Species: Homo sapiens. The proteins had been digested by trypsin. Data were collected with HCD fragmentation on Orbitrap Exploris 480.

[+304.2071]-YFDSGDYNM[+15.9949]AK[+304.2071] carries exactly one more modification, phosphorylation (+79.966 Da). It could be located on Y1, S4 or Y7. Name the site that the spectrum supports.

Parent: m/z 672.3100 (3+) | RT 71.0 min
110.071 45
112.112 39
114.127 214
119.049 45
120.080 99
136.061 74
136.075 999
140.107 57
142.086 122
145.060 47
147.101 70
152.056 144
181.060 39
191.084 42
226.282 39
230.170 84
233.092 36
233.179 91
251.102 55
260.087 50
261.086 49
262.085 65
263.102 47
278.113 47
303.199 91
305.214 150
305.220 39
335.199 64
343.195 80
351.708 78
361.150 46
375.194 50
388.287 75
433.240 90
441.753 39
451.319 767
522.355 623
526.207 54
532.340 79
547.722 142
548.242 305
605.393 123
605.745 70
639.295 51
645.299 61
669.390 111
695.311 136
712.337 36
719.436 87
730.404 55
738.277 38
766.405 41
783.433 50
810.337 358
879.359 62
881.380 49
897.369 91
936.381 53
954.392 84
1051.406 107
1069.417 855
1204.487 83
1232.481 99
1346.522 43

Modified at Y1: [+304.2071]-Y[+79.9663]FDSGDYNM[+15.9949]AK[+304.2071]. Localization to Y1 is in line with b1 at 548.242, b2 at 695.311 and b3 at 810.337; localization to S4 is not. The observation of b1 at 548.242, b3 at 810.337 and b6 at 1069.417 is consistent with Y1 and inconsistent with Y7.

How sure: 0.99
Peaks accounted for:
imm Y 136.075
b6 1069.417
y1 451.319
y2 522.355
b3 810.337
b1 548.242
tag ion 305.214
b2 695.311
y3-CH4SO 605.393
y3 669.390
b6-H2O 1051.406
b7 1232.481
imm F 120.080
y3-CH4SO²⁺ 303.199
b4 897.369
y4-CH4SO 719.436
b5 954.392
a7 1204.487
NM[+15.9949] internal 262.085
y3²⁺ 335.199
b4-H2O 879.359
b5-H2O 936.381
DSG internal 260.087
y4 783.433
FD internal 263.102
SG internal 145.060
YN internal 278.113
b8 1346.522
y4-NH3 766.405